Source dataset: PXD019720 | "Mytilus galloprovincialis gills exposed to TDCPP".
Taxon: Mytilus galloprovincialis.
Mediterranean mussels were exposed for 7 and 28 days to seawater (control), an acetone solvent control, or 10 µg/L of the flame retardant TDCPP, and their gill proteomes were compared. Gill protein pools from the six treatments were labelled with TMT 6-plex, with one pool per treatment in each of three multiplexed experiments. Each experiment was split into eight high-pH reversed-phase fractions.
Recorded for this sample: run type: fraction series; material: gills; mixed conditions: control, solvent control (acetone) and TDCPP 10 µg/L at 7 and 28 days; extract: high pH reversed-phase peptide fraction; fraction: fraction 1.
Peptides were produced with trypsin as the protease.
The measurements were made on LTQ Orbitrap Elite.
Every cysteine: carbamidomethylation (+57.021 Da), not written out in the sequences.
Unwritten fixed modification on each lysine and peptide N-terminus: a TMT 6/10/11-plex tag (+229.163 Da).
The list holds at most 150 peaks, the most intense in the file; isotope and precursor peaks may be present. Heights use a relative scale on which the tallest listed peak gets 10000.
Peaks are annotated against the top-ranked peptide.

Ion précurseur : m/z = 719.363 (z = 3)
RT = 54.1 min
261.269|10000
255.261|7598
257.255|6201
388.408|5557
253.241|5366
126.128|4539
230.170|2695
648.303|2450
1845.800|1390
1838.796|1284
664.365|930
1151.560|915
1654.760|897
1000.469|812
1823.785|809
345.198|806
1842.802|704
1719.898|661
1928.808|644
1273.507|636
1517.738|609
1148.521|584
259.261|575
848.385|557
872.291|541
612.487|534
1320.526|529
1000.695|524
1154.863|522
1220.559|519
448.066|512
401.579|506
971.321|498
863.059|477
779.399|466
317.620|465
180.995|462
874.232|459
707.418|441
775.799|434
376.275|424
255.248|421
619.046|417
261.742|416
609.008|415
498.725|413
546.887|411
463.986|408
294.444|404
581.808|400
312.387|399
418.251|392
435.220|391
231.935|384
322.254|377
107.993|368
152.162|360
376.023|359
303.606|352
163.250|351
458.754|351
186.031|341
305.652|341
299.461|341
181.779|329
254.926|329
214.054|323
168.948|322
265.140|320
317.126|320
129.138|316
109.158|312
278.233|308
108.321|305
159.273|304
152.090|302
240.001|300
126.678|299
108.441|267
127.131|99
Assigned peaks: 126.128 reporter; 127.131 reporter; 129.138 reporter; 230.170 cleaved tag; 345.198 b1; 376.275 y1; 418.251 a2; 648.303 b4; 664.365 y3; 779.399 y4; 848.385 b6
Leading candidate: DTSDAEGKDDCQK (0.90)
PTMs: only the fixed ones
Monoisotopic mass: 2155.0672 Da
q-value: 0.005
Protein: Protein sleepless (MGAL_10B028685, A0A8B6FX44)
Order not fixed by the main ion series: T2-D4, A5-E6, G7-D9, C11-Q12